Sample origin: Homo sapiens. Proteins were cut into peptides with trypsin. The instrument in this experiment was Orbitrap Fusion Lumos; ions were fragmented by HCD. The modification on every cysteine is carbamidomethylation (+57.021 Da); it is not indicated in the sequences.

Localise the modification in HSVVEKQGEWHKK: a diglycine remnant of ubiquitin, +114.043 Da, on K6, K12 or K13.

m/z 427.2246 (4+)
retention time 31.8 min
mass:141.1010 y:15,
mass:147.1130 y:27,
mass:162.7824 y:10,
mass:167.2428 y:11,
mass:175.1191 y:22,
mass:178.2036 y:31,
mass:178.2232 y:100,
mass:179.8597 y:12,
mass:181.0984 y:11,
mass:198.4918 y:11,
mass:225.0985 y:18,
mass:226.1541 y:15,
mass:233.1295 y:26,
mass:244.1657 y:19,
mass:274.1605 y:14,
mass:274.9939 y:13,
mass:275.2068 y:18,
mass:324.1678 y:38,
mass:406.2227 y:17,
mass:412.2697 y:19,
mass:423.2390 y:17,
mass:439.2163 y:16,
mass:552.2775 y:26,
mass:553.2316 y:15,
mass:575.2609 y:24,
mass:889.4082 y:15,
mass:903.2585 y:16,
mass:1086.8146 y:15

K6 carries the modification: HSVVEK(gg)QGEWHKK. What is seen for y2 at 275.2068 and y3 at 412.2697 fits K6 and does not fit K12. Modification at K6 explains y1 at 147.1130, y2 at 275.2068 and y3 at 412.2697; modification at K13 does not.

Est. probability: 0.98
Fragment matches: 324.17 is b3; 147.11 is y1; 552.28 is b5; 412.27 is y3; 275.21 is y2; 225.10 is b2; 423.24 is b4